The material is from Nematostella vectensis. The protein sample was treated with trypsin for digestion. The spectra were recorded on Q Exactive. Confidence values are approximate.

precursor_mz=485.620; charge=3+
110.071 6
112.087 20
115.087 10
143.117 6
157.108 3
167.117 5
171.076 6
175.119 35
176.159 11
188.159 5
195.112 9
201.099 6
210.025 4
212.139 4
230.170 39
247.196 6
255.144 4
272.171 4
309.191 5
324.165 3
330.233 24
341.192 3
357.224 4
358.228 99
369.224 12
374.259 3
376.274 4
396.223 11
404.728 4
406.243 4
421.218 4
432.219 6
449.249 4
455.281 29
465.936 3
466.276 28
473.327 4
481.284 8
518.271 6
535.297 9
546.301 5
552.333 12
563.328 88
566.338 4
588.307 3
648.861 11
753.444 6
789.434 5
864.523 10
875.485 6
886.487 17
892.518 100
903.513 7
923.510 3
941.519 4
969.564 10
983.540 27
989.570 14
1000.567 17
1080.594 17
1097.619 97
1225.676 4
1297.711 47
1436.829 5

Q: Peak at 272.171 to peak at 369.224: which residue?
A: The gap equals 97.053 and corresponds to proline (P), which has a residue mass of 97.053.

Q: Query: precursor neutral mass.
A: Computed: 1453.838 Da. Method: (m/z − 1.00728) × 3.

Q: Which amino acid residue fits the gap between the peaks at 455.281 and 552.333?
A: The match is proline (P): gap 97.052, residue mass 97.053.

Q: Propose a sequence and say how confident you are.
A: (+229.16)-QPPPSRPPPPR (very high, 99%)

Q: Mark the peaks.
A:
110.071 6 ?
112.087 20 Imm-R-NH3
115.087 10 ?
143.117 6 ?
157.108 3 y1-H2O
167.117 5 internal-PP-CO
171.076 6 ?
175.119 35 y1
176.159 11 ?
188.159 5 ?
195.112 9 internal-PP
201.099 6 ?
210.025 4 ?
212.139 4 ?
230.170 39 intact tag
247.196 6 ?
255.144 4 y2-NH3
272.171 4 y2
309.191 5 ?
324.165 3 ?
330.233 24 a1
341.192 3 internal-PSR
357.224 4 ?
358.228 99 b1
369.224 12 y3
374.259 3 ?
376.274 4 ?
396.223 11 ?
404.728 4 ?
406.243 4 ?
421.218 4 ?
432.219 6 ?
449.249 4 y4-NH3
455.281 29 b2
465.936 3 ?
466.276 28 y4
473.327 4 ?
481.284 8 ?
518.271 6 ?
535.297 9 internal-PPPSR
546.301 5 y5-NH3
552.333 12 b3
563.328 88 y5
566.338 4 ?
588.307 3 ?
648.861 11 ?
753.444 6 ?
789.434 5 y7-NH3
864.523 10 a6
875.485 6 b6-NH3
886.487 17 y8-NH3
892.518 100 b6
903.513 7 y8
923.510 3 ?
941.519 4 ?
969.564 10 ?
983.540 27 y9-NH3
989.570 14 b7
1000.567 17 y9
1080.594 17 y10-NH3
1097.619 97 y10
1225.676 4 ?
1297.711 47 ?
1436.829 5 ?

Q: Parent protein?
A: BRO1 domain-containing protein (NEMVEDRAFT_v1g181204, A7RRP2), residues 746 to 756.

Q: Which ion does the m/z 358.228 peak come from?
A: The ion at m/z 358.228 is b1, corresponding to the first residue (Q), charge 1+.